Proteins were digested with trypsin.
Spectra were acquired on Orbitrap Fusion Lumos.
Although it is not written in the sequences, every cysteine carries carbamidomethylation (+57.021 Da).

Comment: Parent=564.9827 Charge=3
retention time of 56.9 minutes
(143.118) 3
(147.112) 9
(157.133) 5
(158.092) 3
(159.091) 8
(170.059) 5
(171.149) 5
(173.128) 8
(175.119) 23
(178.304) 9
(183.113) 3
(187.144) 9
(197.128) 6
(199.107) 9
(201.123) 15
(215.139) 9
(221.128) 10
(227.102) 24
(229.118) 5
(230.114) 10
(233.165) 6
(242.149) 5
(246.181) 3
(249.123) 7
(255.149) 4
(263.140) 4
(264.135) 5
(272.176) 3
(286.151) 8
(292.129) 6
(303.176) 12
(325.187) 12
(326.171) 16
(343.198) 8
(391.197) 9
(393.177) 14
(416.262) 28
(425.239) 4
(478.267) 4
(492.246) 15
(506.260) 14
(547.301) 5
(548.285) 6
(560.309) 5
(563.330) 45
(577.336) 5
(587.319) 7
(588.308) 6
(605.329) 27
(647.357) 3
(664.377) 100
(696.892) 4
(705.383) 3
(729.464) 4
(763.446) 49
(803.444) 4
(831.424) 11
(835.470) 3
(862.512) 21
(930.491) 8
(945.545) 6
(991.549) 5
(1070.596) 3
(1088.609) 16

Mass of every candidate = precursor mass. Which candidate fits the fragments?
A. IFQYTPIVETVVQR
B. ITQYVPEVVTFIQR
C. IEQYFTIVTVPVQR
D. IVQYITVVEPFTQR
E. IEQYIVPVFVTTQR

ITQYVPEVVTFIQR, option B.

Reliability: very strong
Ion assignments:
- y(1)-NH3+, 158.092
- int. VT-CO, 173.128
- y(1)+, 175.119
- int. VT-H2O, 183.113
- a(2)+, 187.144
- b(2)-H2O+, 197.128
- int. PE-CO, 199.107
- int. VT, 201.123
- b(2)+, 215.139
- int. TF-CO, 221.128
- int. PE, 227.102
- int. EV, 229.118
- int. TQ, 230.114
- int. IQ, 242.149
- int. TF, 249.123
- int. YV, 263.140
- int. QY-CO, 264.135
- y(2)-NH3+, 286.151
- int. QY, 292.129
- y(2)+, 303.176
- b(3)-H2O+, 325.187
- b(3)-NH3+, 326.171
- b(3)+, 343.198
- int. QYV, 391.197
- int. TQY, 393.177
- y(3)+, 416.262
- int. VPEV, 425.239
- a(4)+, 478.267
- int. TQYV, 492.246
- b(4)+, 506.260
- y(4)+, 563.330
- a(5)+, 577.336
- b(5)-H2O+, 587.319
- b(5)-NH3+, 588.308
- b(5)+, 605.329
- y(5)-NH3+, 647.357
- y(5)+, 664.377
- y(6)+, 763.446
- b(7)+, 831.424
- y(7)+, 862.512
- b(8)+, 930.491
- y(8)+, 991.549
- y(9)-H2O+, 1070.596
- y(9)+, 1088.609